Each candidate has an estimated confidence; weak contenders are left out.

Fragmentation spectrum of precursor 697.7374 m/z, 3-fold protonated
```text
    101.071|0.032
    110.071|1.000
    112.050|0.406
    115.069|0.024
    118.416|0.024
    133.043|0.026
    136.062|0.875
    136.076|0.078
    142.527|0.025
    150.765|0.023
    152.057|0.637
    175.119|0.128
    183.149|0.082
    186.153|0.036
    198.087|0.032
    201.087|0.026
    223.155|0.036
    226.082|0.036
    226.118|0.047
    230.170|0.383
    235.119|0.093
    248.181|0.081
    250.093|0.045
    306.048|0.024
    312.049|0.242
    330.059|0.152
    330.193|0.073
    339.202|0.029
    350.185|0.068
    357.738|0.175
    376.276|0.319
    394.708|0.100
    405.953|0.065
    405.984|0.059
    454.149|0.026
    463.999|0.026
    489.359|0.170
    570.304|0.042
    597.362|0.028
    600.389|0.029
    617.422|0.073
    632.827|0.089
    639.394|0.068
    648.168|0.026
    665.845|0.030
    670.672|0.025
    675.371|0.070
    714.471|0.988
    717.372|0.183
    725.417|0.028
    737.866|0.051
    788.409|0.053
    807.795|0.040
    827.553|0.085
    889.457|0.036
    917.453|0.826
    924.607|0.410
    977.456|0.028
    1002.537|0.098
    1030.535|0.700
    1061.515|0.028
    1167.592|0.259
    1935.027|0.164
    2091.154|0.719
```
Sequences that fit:
* [+229.1629]-SQGSQAELHPLPQLK[+229.1629] - confident, 99%
Chemical formula: C87[13C]8H157N23[15N]2O27; Calculated mass: 2090.1890 Da; Precursor mass error: +0.7 ppm; Intensity explained: 56%; Cleavages seen: 10 of 14; Protein: Serine/threonine-protein phosphatase 2A 56 kDa regulatory subunit alpha isoform (PPP2R5A, Q15172); Location: 46-60; Taxon: Homo sapiens; Precursor neutral mass: 2090.190 Da; Order not shown by the fragments: S1-Q5
Fragment ions: 376.28 [y(1) +K[+229.1629]], 489.36 [y(2) +L], 617.42 [y(3) +Q], 714.47 [y(4) +P], 357.74 [y(4)(2+)], 827.55 [y(5) +L], 924.61 [y(6) +P], 717.37 [b(5)], 788.41 [b(6) +A], 917.45 [b(7) +E], 1030.54 [b(8) +L], 1167.59 [b(9) +H], 632.83 [b(10)(2+) +P], 600.39 [y(3)-NH3], 889.46 [a(7)], 1002.54 [a(8)], 201.09 [int AE], 226.12 [int PQ], 235.12 [int HP], 339.20 [int LPQ], 101.07 [immonium Q], 110.07 [immonium H], 230.17 [intact tag]

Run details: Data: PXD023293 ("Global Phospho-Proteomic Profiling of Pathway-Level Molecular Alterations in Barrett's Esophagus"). The specimen is from Homo sapiens. Recorded for this sample: material: esophageal biopsy; multiplexed: Barrett's esophagus, paired adjacent normal and non-Barrett's control biopsies. The protease used was trypsin. Mass spectrometer: Q Exactive HF-X. The software merged each recognised isotope cluster into one peak at charge 1.